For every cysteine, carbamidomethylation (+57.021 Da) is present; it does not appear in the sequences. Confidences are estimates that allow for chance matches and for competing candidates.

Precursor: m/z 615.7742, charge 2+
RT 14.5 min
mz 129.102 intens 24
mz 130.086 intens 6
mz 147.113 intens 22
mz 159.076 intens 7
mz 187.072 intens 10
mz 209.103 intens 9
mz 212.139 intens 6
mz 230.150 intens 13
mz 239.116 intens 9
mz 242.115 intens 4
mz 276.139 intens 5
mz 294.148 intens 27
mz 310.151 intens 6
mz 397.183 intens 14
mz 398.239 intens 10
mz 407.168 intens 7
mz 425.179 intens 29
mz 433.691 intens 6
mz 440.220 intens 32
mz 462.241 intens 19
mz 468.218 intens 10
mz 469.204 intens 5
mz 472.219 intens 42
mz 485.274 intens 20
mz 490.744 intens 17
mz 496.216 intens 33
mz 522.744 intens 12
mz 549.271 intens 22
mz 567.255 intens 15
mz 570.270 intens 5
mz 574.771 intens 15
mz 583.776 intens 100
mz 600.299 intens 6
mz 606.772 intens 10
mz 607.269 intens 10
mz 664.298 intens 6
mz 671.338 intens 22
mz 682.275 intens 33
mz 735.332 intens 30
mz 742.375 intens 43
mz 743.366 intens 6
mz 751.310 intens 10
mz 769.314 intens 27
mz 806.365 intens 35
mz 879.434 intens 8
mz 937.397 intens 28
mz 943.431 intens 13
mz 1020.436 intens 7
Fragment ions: 129.102 y1-18, 130.086 y1-17, 147.113 y1, 159.076 a2, 187.072 b2, 209.103 int HA, 230.150 y2-64, 239.116 int TH, 276.139 y2-18, 294.148 y2, 310.151 int ATH, 397.183 a4, 398.239 y4-64, 407.168 b4-18, 425.179 b4, 433.691 b9^2, 440.220 y9-64^2, 462.241 y4, 468.218 a5, 469.204 b10^2, 472.219 y9^2, 485.274 y5-64, 490.744 y10-64^2, 496.216 b5, 522.744 y10^2, 549.271 y5, 567.255 b6, 583.776 precursor-64^2, 600.299 y6-64, 606.772 precursor-18^2, 607.269 precursor-18^2 iso1, 664.298 y6, 671.338 y7-64, 682.275 b7, 735.332 y7, 742.375 y8-64, 751.310 b8-18, 769.314 b8, 806.365 y8, 879.434 y9-64, 937.397 b10, 943.431 y9, 1020.436 b11-64
Candidate peptides:
* DATHAADSPAM(+15.99)K 99%
Formula: C49H79N15O20S; Calculated mass: 1229.5347 Da; Mass error: -0.7 ppm; Explained intensity: 96%; Bonds covered: 10 of 11; Species: Ramazzottius varieornatus; Observed mass: 1229.534 Da; Peptide ends: one end was not made by the enzyme; Residues whose order the peaks leave open: D1-A2

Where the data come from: Species in the dataset: Ramazzottius varieornatus and Hypsibius exemplaris. Peptides were produced with trypsin as the protease. The mass spectrometer used was Orbitrap Exploris 480, with HCD as the fragmentation method.